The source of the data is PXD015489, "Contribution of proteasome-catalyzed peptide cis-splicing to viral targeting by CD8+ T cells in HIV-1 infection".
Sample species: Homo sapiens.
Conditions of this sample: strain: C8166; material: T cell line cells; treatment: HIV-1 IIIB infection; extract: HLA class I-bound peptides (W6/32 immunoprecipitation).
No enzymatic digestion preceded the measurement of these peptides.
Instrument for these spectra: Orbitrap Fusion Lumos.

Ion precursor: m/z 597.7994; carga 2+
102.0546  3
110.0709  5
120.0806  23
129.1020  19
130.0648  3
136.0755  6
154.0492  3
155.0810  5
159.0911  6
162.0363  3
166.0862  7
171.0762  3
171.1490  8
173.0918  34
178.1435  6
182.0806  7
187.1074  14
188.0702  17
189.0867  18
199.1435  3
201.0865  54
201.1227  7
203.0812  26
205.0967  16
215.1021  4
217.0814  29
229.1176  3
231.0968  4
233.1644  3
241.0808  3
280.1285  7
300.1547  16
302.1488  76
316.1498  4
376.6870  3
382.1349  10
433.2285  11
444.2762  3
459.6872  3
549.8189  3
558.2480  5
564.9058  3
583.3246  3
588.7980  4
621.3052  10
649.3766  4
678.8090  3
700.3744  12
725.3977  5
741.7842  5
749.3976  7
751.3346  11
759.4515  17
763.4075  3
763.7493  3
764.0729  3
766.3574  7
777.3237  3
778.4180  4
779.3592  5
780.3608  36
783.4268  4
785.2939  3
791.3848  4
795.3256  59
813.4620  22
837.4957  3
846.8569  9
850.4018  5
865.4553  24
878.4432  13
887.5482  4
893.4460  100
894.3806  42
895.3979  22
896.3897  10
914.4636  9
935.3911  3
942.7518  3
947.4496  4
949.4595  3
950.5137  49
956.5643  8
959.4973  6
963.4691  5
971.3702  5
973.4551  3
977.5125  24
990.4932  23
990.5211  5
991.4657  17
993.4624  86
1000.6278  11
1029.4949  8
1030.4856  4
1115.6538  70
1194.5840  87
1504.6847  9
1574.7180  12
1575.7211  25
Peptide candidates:
1. DEHLRELPW (secure, 99%)
Modifications: none
Precursor error: +1.1 ppm
Protein's organism: Homo sapiens
Stretches of unproven order: D1-E2, R5-E6
Fragment annotation:
b_7	893.4460
precursor	1194.5840
y_2	302.1488
y_7	950.5137
b_6	780.3608
a_2	217.0814
a_7	865.4553
b_8	990.4932
y_6	813.4620
y_1	205.0967
y_5	700.3744
b_3	382.1349
imm(W)	159.0911
imm(H)	110.0709
imm(E)	102.0546
Probably co-isolated: SEVEKPLMNF (2+, m/z 597.30): y_1 166.0862, y_2 280.1285, b_3 316.1498, y_5 621.3052, y_6 749.3976, b_7 783.4268, y_7 878.4432, b_8 914.4636, y_8 977.5125